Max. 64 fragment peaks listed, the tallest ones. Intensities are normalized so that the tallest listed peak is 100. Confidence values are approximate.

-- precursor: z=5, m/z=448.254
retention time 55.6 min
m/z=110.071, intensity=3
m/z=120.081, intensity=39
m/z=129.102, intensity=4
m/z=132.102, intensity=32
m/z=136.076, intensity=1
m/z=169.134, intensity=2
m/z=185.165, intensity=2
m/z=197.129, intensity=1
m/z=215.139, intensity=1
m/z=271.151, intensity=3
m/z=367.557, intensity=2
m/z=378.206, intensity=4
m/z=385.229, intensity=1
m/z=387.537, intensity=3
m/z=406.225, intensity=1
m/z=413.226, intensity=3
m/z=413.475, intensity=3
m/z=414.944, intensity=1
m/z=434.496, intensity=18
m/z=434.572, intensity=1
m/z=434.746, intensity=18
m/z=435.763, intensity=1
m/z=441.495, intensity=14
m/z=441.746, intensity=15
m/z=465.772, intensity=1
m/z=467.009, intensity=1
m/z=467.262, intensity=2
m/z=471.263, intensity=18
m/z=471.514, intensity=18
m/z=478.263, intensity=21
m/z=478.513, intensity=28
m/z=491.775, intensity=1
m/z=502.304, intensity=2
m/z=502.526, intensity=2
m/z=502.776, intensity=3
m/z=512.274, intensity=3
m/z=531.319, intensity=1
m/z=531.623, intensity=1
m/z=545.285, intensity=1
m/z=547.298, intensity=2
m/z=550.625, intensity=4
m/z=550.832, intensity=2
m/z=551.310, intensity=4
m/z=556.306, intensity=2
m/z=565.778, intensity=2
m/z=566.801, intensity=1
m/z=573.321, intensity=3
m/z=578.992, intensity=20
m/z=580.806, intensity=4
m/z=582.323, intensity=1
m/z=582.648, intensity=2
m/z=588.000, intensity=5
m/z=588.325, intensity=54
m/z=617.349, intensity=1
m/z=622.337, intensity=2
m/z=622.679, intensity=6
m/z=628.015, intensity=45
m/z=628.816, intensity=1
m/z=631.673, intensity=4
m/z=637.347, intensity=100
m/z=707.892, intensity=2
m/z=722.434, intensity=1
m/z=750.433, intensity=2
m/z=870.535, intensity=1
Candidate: RNPQTARQAHLYRGIFPVL
Chance of being right: 0.90
Cleavages seen: 8 of 18 | Source protein: Pyruvate kinase PKM (PKM, P14618) | Protein positions: 455-473 | Protein's organism: Homo sapiens | Precursor neutral mass: 2236.234 Da
What each peak is: 110.071 -> immonium H | 120.081 -> immonium F | 132.102 -> y_1 | 136.076 -> immonium Y | 169.134 -> int(PV-CO) | 197.129 -> int(PV) | 271.151 -> b_2 | 387.537 -> b_10+++ | 512.274 -> b_9++ | 531.623 -> b_13+++ | 550.625 -> b_14+++ | 580.806 -> b_10++ | 588.325 -> b_15+++ | 637.347 -> b_11++

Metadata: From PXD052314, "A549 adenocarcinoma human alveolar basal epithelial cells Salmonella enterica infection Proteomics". Species listed for the study: Escherichia coli and Homo sapiens. Sample details: strain: A549; material: cells. Protease treatment was omitted before the peptides were measured. Mass spectrometer: Orbitrap Exploris 480. Fragmentation method: HCD.